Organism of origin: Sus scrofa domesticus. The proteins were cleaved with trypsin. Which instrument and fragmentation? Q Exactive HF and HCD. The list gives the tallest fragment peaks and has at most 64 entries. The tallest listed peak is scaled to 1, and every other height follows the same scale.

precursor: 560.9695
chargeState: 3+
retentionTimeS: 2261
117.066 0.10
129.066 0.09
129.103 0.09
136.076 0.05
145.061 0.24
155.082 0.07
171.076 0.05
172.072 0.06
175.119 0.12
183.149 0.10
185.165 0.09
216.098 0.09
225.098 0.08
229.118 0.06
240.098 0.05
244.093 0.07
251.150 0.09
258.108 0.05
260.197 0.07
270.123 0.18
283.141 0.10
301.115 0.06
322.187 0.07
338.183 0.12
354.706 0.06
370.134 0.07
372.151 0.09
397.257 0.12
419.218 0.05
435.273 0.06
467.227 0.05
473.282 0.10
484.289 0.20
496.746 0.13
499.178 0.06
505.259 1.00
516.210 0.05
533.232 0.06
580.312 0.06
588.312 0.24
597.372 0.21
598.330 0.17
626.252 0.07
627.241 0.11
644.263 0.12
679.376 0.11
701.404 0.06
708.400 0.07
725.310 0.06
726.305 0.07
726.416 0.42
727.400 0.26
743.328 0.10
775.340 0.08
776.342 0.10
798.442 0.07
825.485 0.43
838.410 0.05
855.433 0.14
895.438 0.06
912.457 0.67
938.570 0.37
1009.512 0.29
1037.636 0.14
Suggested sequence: SGAGNEQVLVELSHLK, 0.99
Calculated mass: 1679.8842 Da
Error: +1.4 ppm
Matched intensity: 41%
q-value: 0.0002
Neutral mass: 1679.887 Da
Order not fixed by the main ion series: S1-G2, G4-E6, L15-K16
Ion assignments: 260.197 y2; 397.257 y3; 484.289 y4; 597.372 y5; 726.416 y6; 825.485 y7; 938.570 y8; 1037.636 y9; 145.061 b2; 216.098 b3; 516.210 b6; 644.263 b7; 743.328 b8; 129.103 y1-H2O; 708.400 y6-H2O; 354.706 y6-H2O^2; 370.134 b5-NH3; 499.178 b6-NH3; 626.252 b7-H2O; 627.241 b7-NH3; 726.305 b8-NH3; 838.410 b9-H2O; 117.066 a2; 301.115 GNE internal; 338.183 LSH internal; 372.151 NEQ internal; 467.227 ELSH internal